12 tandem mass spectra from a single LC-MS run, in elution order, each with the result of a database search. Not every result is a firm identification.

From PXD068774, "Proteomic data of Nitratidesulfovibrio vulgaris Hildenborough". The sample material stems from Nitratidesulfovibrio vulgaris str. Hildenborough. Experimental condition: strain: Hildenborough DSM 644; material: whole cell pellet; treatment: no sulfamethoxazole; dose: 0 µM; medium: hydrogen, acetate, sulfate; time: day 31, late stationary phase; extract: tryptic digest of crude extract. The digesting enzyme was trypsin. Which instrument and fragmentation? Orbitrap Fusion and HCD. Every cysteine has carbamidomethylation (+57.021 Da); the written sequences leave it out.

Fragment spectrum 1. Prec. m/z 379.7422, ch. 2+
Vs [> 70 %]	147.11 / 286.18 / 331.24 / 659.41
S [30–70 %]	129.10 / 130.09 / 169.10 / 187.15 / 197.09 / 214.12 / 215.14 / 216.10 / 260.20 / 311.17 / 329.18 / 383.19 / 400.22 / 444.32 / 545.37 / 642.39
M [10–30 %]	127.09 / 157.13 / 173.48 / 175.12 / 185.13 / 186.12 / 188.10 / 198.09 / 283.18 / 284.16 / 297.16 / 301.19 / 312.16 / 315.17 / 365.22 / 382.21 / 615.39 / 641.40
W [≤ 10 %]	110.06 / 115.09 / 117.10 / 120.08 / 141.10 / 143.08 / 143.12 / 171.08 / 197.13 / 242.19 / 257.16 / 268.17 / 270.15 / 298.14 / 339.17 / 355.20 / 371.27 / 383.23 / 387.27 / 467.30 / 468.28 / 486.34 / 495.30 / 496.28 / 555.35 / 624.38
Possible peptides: {"VNTIAIK": "99%"}
Mods: none
Precursor mass error: +0.1 ppm
Protein's organism: Nitratidesulfovibrio vulgaris
Stretches of unproven order: none
Peak identities:
147.11,y_1
260.20,y_2
331.24,y_3
444.32,y_4
545.37,y_5
659.41,y_6
214.12,b_2
315.17,b_3
129.10,y_1-H2O
130.09,y_1-NH3
242.19,y_2-H2O
641.40,y_6-H2O
642.39,y_6-NH3
197.09,b_2-NH3
297.16,b_3-H2O
298.14,b_3-NH3
186.12,a_2
157.13,internal-IA-CO
185.13,internal-IA
187.15,internal-TI-CO
188.10,internal-NT-CO
197.13,internal-TI-H2O
198.09,internal-NT-H2O
215.14,internal-TI
216.10,internal-NT
268.17,internal-TIA-H2O
286.18,internal-TIA
311.17,internal-NTI-H2O
329.18,internal-NTI
400.22,internal-NTIA

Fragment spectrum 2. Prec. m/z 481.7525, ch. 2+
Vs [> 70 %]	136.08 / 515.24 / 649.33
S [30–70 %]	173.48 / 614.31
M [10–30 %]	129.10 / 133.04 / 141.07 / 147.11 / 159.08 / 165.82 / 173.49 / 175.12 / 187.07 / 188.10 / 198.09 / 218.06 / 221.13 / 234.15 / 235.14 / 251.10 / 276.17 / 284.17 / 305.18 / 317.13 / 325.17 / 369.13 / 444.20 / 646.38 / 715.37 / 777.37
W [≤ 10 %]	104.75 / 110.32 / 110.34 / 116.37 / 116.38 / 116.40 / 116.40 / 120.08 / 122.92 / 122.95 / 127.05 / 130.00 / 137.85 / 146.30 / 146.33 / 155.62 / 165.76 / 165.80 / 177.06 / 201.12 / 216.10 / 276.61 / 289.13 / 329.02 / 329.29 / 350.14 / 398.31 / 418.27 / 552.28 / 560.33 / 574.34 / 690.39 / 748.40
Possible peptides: {"CGVEVIASK": "90%"}
Mods: only the fixed ones
Precursor mass error: +0.2 ppm
Protein's organism: Nitratidesulfovibrio vulgaris
Stretches of unproven order: C1-G2, E4-V5
Peak identities:
147.11,y_1
234.15,y_2
305.18,y_3
418.27,y_4
646.38,y_6
218.06,b_2
317.13,b_3
129.10,y_1-H2O
201.12,y_4-NH3 2+
133.04,a_1
289.13,a_3
Likely co-fragmented peptide: ADYVACHK (2+), giving b_2 187.07, y_2 284.17, b_3 350.14, y_3 444.20, y_4 515.24, y_5 614.31, y_6 777.37

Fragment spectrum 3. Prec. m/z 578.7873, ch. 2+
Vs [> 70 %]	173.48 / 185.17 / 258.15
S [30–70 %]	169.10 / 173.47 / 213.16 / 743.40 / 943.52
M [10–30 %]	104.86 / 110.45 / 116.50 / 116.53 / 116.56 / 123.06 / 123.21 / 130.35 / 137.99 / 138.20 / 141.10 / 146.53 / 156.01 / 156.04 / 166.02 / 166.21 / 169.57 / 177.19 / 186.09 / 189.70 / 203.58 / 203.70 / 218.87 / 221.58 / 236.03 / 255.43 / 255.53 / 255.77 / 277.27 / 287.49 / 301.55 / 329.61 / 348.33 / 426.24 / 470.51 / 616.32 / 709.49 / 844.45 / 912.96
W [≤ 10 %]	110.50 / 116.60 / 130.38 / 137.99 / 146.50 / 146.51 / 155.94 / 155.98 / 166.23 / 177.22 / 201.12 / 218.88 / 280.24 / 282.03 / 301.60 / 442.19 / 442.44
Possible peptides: {"ANVTMVDPAPAA": "90%"}
Mods: none
Precursor mass error: +0.6 ppm
Protein's organism: Nitratidesulfovibrio vulgaris
Stretches of unproven order: A1-N2, V3-V6, P8-A9, P10-A12
Peak identities:
258.15,y_3
426.24,y_5
186.09,b_2
616.32,b_6

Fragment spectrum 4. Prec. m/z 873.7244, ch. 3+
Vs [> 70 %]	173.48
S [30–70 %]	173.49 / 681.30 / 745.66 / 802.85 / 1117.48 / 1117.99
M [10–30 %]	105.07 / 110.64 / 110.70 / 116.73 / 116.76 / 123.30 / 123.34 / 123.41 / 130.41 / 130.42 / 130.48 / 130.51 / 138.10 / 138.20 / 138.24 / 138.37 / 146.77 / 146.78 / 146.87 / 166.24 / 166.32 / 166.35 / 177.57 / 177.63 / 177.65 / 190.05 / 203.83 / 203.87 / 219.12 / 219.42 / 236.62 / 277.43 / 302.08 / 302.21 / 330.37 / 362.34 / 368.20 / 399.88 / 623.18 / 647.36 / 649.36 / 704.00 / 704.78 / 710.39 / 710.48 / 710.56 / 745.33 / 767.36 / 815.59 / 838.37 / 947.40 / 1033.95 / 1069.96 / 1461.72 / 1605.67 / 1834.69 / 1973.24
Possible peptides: {"GVAGTPAGGFEAPVSCDVHESGTTCR": "60%", "something else": "40%"}
Peak identities:
681.30,y_6
947.40,y_8
704.78,y_12 2+
802.85,y_14 2+
838.37,y_15 2+
1117.48,y_21 2+
368.20,b_5-H2O
1117.99,y_21 2+ 13C

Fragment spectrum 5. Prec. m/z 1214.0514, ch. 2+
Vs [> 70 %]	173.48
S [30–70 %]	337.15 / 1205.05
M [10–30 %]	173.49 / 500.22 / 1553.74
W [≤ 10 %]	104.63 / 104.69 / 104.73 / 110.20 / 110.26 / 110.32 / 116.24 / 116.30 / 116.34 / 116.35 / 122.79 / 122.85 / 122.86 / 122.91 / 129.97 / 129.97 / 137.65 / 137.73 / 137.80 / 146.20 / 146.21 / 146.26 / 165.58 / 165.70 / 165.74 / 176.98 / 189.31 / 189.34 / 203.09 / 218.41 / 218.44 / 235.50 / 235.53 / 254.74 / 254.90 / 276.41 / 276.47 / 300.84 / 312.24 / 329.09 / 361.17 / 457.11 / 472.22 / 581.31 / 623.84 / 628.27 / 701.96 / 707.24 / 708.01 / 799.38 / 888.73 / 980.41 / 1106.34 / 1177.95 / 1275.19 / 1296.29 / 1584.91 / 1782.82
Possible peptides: {"QPQYEPMPTEEQVASMYAATR": "60%", "something else": "40%"}
Peak identities:
581.31,y_5
799.38,y_7
1553.74,y_14
337.15,b_3-NH3
500.22,b_4-NH3
628.27,b_5-H2O
1205.05,p-H2O 2+

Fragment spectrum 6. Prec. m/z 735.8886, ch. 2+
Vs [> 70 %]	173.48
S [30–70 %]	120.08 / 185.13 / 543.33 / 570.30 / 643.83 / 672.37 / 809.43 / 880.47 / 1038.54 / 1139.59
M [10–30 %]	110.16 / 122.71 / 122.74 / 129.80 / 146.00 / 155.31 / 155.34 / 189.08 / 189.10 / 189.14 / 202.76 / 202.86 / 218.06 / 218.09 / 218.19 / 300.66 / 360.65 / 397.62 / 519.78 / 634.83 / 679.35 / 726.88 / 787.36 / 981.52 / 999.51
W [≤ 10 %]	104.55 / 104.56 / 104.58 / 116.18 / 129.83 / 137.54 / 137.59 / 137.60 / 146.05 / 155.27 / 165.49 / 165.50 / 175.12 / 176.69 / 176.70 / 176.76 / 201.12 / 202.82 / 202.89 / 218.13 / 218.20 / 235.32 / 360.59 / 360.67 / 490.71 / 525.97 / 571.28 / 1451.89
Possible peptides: {"IAFTGTAHEPIGTR": "99%"}
Mods: none
Precursor mass error: -0.0 ppm
Protein's organism: Nitratidesulfovibrio vulgaris
Stretches of unproven order: P10-T13
Peak identities:
175.12,y_1
543.33,y_5
672.37,y_6
809.43,y_7
880.47,y_8
981.52,y_9
1038.54,y_10
519.78,y_10 2+
1139.59,y_11
570.30,y_11 2+
643.83,y_12 2+
679.35,y_13 2+
185.13,b_2
634.83,y_12-H2O 2+
726.88,p-H2O 2+
120.08,F immonium

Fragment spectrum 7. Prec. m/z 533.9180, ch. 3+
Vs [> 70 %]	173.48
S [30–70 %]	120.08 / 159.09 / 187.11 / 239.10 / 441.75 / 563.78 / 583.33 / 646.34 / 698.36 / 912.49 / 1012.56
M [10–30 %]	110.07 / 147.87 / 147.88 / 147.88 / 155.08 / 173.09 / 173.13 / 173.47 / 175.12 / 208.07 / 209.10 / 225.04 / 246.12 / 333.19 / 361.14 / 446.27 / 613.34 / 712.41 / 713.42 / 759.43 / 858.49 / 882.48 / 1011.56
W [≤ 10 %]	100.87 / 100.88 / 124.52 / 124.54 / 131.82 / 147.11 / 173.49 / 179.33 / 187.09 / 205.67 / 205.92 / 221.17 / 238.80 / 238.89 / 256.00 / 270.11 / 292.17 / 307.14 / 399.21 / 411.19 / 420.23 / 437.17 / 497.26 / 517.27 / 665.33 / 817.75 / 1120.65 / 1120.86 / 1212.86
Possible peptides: {"EASWDEALDHIASR": "99%"}
Mods: none
Precursor mass error: -0.2 ppm
Protein's organism: Nitratidesulfovibrio vulgaris
Stretches of unproven order: E1-W4, D5-E6, A7-L8, A12-S13
Peak identities:
175.12,y_1
333.19,y_3
446.27,y_4
583.33,y_5
292.17,y_5 2+
698.36,y_6
882.48,y_8
441.75,y_8 2+
563.78,y_10 2+
497.26,y_9-H2O 2+
270.11,b_3-H2O
173.09,a_2
110.07,H immonium
159.09,W immonium
Likely co-fragmented peptide: ISDSAIVEAVTLSHR (3+), giving y_3 399.21, y_5 613.34, y_6 712.41, y_8 912.49, y_9 1011.56

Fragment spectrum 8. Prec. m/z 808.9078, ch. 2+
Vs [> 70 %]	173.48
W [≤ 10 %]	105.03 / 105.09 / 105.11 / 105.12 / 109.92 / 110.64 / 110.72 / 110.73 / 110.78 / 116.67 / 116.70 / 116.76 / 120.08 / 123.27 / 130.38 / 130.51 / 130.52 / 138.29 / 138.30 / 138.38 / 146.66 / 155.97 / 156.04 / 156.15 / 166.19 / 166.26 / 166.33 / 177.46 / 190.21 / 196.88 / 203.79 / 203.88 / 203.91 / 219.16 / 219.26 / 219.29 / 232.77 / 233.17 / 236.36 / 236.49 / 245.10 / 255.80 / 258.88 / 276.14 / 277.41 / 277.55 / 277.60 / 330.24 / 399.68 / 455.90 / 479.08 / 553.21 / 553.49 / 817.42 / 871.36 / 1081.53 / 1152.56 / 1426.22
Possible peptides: {"FIGFATYQTDANLR": "60%", "something else": "40%"}
Peak identities:
817.42,y_7
1081.53,y_9
1152.56,y_10
233.17,a_2
120.08,F immonium

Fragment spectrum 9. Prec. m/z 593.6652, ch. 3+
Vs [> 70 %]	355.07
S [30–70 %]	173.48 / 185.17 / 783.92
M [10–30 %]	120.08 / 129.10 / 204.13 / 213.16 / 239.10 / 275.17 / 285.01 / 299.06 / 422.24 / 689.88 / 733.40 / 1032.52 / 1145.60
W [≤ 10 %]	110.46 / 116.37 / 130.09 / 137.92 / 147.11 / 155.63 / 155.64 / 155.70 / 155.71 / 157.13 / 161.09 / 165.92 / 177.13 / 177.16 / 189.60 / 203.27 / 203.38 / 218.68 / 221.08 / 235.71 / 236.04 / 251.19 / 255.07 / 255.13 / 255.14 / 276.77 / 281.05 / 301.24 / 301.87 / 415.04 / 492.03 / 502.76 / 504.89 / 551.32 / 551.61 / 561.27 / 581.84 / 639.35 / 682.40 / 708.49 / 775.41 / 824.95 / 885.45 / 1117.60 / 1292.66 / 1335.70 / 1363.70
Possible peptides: {"LVTSTDRPVQFIFAGK": "99%"}
Mods: none
Precursor mass error: +0.6 ppm
Protein's organism: Nitratidesulfovibrio vulgaris
Stretches of unproven order: L1-V2, R7-Q10, F11-I12
Peak identities:
147.11,y_1
204.13,y_2
275.17,y_3
422.24,y_4
682.40,y_6
581.84,y_10 2+
639.35,y_11 2+
689.88,y_12 2+
733.40,y_13 2+
783.92,y_14 2+
213.16,b_2
129.10,y_1-H2O
130.09,y_1-NH3
775.41,y_14-NH3 2+
185.17,a_2
120.08,F immonium

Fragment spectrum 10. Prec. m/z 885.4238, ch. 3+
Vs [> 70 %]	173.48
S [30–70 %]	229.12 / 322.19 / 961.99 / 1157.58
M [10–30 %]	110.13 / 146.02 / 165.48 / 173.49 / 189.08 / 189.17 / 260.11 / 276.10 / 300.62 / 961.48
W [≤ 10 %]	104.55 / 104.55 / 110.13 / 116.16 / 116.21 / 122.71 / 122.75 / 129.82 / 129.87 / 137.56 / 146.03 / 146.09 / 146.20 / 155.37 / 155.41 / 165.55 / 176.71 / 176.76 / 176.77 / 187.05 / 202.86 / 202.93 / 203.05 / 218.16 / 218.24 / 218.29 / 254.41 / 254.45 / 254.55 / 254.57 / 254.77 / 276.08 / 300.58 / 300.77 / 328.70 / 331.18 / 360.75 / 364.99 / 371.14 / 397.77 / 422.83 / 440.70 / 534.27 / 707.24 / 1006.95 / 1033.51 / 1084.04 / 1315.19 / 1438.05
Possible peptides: {"VEVCTSGPPVDAADVPHLFEPDFR": "90%"}
Mods: only the fixed ones
Precursor mass error: +0.5 ppm
Protein's organism: Nitratidesulfovibrio vulgaris
Stretches of unproven order: V1-E2, V3-C4, S6-G7, P8-V15, P16-E20, P21-D22, F23-R24
Peak identities:
322.19,y_2
534.27,y_4
1157.58,y_9
961.48,y_17 2+
1033.51,y_19 2+
1084.04,y_20 2+
229.12,b_2

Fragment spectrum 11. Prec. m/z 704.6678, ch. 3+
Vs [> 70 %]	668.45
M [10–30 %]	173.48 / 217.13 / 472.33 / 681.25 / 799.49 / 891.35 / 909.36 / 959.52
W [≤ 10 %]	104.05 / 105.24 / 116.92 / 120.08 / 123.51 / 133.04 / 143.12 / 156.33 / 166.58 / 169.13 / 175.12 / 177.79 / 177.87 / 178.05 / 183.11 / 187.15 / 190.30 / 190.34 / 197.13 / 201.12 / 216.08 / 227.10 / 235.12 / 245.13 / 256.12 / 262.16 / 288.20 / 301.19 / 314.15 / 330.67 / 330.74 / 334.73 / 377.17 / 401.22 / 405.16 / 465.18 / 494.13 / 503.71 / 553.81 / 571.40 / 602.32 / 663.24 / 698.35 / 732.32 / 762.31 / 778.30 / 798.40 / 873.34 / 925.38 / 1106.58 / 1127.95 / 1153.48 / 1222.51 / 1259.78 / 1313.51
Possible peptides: {"EVPHDDSEPFCMPVLALR": "99%"}
Mods: only the fixed ones
Precursor mass error: -0.0 ppm
Protein's organism: Nitratidesulfovibrio vulgaris
Stretches of unproven order: E1-E8, L15-A16
Peak identities:
175.12,y_1
288.20,y_2
472.33,y_4
571.40,y_5
668.45,y_6
334.73,y_6 2+
799.49,y_7
959.52,y_8
1106.58,y_9
602.32,y_10 2+
909.36,b_8
503.71,b_9 2+
1153.48,b_10
1313.51,b_11
762.31,b_7-H2O
891.35,b_8-H2O
201.12,a_2
169.13,internal-VP-CO
197.13,internal-VP
217.13,internal-PF-CO
227.10,internal-EP
235.12,internal-PH
245.13,internal-PF
405.16,internal-PFC
465.18,internal-PHDD
681.25,internal-PHDDSE
732.32,internal-PFCMPV
104.05,M immonium
120.08,F immonium
133.04,C(cam) immonium

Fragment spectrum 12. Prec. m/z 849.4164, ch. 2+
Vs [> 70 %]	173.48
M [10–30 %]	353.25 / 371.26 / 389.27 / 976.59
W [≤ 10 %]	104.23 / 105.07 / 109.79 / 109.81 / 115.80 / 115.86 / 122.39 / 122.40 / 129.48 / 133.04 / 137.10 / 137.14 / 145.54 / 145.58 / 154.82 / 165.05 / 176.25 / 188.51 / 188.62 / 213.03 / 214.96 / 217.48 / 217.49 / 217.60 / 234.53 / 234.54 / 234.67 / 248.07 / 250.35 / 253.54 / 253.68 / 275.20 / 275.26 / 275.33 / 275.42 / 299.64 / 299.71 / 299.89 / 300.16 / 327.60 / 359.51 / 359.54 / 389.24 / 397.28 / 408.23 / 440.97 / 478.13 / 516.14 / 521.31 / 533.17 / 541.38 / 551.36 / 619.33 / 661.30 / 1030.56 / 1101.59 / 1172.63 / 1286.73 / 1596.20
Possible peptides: {"SCDDMIGALTLLFNK": "90%"}
Mods: only the fixed ones
Precursor mass error: +1.1 ppm
Protein's organism: Nitratidesulfovibrio vulgaris
Stretches of unproven order: S1-C2, M5-I6, G7-L11, F13-K15
Peak identities:
408.23,y_3
521.31,y_4
976.59,y_9
248.07,b_2
478.13,b_4
133.04,C(cam) immonium
Likely co-fragmented peptide: EGLLLAASQLEGIVER (2+), giving b_3 300.16, y_9 1030.56, y_10 1101.59, y_11 1172.63